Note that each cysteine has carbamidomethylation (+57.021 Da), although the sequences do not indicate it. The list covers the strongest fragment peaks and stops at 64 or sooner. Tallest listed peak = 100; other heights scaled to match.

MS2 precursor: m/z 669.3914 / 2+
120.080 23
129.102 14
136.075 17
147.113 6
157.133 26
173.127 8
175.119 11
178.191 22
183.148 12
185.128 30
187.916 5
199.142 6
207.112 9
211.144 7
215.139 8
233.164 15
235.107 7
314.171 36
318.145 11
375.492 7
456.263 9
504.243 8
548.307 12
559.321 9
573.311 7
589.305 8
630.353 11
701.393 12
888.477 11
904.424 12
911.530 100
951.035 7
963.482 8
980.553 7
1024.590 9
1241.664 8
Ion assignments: 175.119 (y1+); 559.321 (y5+); 630.353 (y6+); 701.393 (y7+); 911.530 (y9+); 456.263 (y9++); 185.128 (b2+); 314.171 (b3+); 157.133 (a2+); 183.148 (internal-LP-CO); 211.144 (internal-LP)
Assignment: ALELPLAASSIPR
Confidence: 99%
Mods: none
Elemental formula: C60H104N16O18
Monoisotopic mass: 1336.7715 Da
Precursor mass error: -2.4 ppm
Intensity explained: 51%
Bonds covered: 7 of 12
Species: Homo sapiens

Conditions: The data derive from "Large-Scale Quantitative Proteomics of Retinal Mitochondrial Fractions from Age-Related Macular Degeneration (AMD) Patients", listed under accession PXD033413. Species sampled: Homo sapiens. Experimental condition: material: retinal pigment epithelium, organelle-enriched fraction; clinical group: early AMD (Minnesota Grading System stage 2). Protease used: trypsin. The peptides were measured on Orbitrap Fusion Lumos.